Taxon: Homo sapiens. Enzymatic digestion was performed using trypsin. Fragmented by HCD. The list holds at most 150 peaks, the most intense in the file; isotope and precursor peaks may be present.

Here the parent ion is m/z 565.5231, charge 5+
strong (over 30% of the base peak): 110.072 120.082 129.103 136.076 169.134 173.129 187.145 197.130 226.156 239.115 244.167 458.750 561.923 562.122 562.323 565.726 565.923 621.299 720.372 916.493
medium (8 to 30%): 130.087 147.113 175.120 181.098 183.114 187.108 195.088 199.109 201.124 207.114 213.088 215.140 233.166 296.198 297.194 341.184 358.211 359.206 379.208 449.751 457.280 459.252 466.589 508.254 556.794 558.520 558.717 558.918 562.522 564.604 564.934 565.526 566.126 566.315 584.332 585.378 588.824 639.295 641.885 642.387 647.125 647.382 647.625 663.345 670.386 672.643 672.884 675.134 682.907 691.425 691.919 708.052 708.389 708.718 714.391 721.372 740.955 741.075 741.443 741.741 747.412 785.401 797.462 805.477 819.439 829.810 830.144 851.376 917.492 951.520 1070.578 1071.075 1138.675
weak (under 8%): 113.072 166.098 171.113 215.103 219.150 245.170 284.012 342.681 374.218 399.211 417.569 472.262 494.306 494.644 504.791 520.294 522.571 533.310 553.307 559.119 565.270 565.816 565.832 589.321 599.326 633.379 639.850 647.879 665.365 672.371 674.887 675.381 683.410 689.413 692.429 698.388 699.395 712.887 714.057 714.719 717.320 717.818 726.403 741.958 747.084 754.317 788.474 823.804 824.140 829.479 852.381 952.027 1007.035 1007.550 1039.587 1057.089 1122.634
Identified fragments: [(147.113, "y1 +K"), (244.167, "y2 +P"), (358.211, "y3 +N"), (457.280, "y4 +V"), (585.378, "y5 +K"), (641.885, "y11++"), (691.425, "y12++ +V"), (740.955, "y13++ +V"), (494.306, "y13+++"), (805.477, "y14++ +E"), (829.479, "y22+++"), (239.115, "b2 +HT"), (449.751, "b8++"), (1070.578, "b19++"), (714.057, "b19+++"), (747.084, "b20+++ +V"), (129.103, "y1-H2O"), (130.087, "y1-NH3"), (226.156, "y2-H2O"), (341.184, "y3-NH3"), (633.379, "y11-NH3++"), (682.907, "y12-NH3++"), (504.791, "b9-H2O++"), (533.310, "b10-H2O++"), (663.345, "b12-H2O++"), (712.887, "b13-H2O++"), (561.923, "precursor-H2O^5"), (562.122, "precursor-NH3^5"), (565.526, "precursor^5"), (110.072, "immonium H"), (120.082, "immonium F"), (245.170, "y2 M+1"), (494.644, "y13+++ M+1"), (562.323, "precursor-NH3^5 M+1"), (562.522, "precursor-NH3^5 M+2"), (642.387, "y11++ M+1"), (683.410, "y12-NH3++ M+1"), (1071.075, "b19++ M+1")]
Top hit: HTVFGRVTKGMEVVQRISNVKVNPK
Match probability: 99%
Runners-up: none
Calculated mass: 2822.5701 Da; Backbone bonds with an ion: 13 of 24; Source protein: Peptidylprolyl isomerase domain and WD repeat-containing protein 1 (PPWD1, Q96BP3); Measured neutral mass: 2822.579 Da; Order not fixed by the main ion series: H1-T2, F4-T8, K9-M11, Q15-N19